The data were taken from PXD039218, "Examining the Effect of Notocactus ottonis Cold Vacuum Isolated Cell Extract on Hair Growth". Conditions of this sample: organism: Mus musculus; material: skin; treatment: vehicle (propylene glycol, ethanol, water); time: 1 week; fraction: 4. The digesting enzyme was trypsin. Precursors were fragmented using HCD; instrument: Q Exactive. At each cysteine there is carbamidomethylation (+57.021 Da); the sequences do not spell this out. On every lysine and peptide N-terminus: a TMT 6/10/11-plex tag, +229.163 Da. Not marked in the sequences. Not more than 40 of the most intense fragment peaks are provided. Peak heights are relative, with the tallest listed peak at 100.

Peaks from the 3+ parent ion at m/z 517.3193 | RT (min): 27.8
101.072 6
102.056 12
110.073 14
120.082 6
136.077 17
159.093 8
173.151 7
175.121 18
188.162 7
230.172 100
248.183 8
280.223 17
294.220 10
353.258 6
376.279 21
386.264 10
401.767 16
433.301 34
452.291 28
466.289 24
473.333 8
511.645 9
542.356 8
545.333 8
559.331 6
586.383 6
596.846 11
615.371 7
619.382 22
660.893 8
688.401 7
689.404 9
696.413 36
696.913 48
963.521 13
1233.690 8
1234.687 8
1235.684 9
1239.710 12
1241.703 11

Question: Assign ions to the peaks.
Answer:
mz,ion
376.279,y1 +K
433.301,y2 +G
619.382,y3 +W
963.521,y6 +TNE
294.220,b1^2 +K
401.767,b3^2 +TN
466.289,b4^2 +E
559.331,b5^2 +W
511.645,prec-NH3^3
102.056,imm. E
159.093,imm. W
230.172,cleaved tag

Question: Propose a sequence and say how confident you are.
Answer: KTNEWGK (prob. 99%)

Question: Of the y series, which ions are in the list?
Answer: y1, y2, y3 and y6.

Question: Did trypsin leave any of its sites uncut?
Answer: The missed-cleavage count is 1, with no cut after K1.

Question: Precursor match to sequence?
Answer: +8.3 ppm, based on a calculated m/z of 517.3150.